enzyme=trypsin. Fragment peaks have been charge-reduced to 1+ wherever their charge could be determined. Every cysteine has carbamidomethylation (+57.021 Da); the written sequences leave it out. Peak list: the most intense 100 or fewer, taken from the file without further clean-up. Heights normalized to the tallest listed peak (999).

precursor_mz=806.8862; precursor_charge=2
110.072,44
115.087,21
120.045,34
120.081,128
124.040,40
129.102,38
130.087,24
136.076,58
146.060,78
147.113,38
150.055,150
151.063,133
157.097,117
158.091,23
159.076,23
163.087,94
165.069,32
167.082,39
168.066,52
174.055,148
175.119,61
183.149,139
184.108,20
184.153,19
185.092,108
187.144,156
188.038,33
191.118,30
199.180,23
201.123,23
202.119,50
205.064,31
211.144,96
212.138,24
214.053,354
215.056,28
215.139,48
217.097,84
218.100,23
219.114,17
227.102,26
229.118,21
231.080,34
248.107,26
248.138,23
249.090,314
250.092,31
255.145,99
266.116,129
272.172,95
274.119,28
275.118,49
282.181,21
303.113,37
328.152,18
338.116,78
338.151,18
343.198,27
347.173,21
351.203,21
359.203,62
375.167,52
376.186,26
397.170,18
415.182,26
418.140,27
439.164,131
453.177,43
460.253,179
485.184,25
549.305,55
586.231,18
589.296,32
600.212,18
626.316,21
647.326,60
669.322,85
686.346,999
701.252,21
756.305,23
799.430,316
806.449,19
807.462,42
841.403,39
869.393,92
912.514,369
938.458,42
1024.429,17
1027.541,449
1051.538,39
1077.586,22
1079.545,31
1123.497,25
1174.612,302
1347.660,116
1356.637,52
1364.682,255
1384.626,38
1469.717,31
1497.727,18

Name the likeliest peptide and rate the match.
* TM(+15.99)W(+3.99)FDLLPETSPR (0.90)

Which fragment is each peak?
175.119 is y1, 272.172 is y2, 359.203 is y3, 460.253 is y4, 589.296 is y5, 686.346 is y6, 799.430 is y7, 912.514 is y8, 1027.541 is y9, 1174.612 is y10, 1364.682 is y11, 249.090 is b2, 439.164 is b3, 586.231 is b4, 158.091 is y1-NH3, 255.145 is y2-NH3, 669.322 is y6-NH3, 1347.660 is y11-NH3, 185.092 is b2-CH4SO, 231.080 is b2-H2O, 375.167 is b3-CH4SO, 183.149 is int. LP-CO, 201.123 is int. DL-CO, 211.144 is int. LP, 227.102 is int. PE, 229.118 is int. DL, 328.152 is int. PET, 338.116 is int. M(+15.99)W(+3.99), 338.151 is int. W(+3.99)F, 376.186 is int. FDL, 415.182 is int. PETS, 453.177 is int. W(+3.99)FD, 485.184 is int. M(+15.99)W(+3.99)F, 600.212 is int. M(+15.99)W(+3.99)FD, 120.081 is imm(F), 184.153 is int. LP-CO 13C, 250.092 is b2 13C

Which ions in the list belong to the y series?
y1, y2, y3, y4, y5, y6, y7, y8, y9, y10 and y11.